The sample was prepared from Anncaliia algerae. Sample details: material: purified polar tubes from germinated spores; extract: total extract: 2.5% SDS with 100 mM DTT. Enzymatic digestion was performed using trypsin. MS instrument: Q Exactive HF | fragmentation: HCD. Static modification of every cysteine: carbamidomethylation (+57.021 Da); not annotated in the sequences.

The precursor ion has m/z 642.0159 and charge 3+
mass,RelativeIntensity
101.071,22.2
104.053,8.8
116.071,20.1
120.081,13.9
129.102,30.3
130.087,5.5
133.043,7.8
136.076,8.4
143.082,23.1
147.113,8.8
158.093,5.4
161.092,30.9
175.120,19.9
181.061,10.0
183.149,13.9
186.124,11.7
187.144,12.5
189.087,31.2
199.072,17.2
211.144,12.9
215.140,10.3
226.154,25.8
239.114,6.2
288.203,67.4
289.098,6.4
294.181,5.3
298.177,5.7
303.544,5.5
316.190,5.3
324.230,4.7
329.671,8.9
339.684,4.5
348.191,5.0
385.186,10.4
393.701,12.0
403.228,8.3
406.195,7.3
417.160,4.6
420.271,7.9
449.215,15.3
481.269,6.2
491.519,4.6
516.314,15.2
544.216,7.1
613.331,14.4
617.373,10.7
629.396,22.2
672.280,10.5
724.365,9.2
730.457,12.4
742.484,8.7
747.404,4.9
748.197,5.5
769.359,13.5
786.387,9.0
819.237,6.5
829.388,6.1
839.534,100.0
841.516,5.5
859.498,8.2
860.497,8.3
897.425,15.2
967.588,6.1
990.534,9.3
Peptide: STPKPSACQQPLLIDLR [99%]
Elemental formula: C83H142N24O26S | Species: Anncaliia algerae | Stretches of unproven order: S1-T2, P3-C8
Fragment assignments: imm Q 101.07, imm C(cam) 133.04, y(1)-NH3 158.09, a(2) 161.09, y(1) 175.12, b(2) 189.09, y(2) 288.20, internal PLL 324.23, y(3) 403.23, b(8)-H2O++ 406.20, y(7)++ 420.27, y(4) 516.31, internal PSACQ 544.22, y(5) 629.40, internal PSACQQ 672.28, y(6) 742.48, b(8) 829.39, y(7) 839.53, y(8) 967.59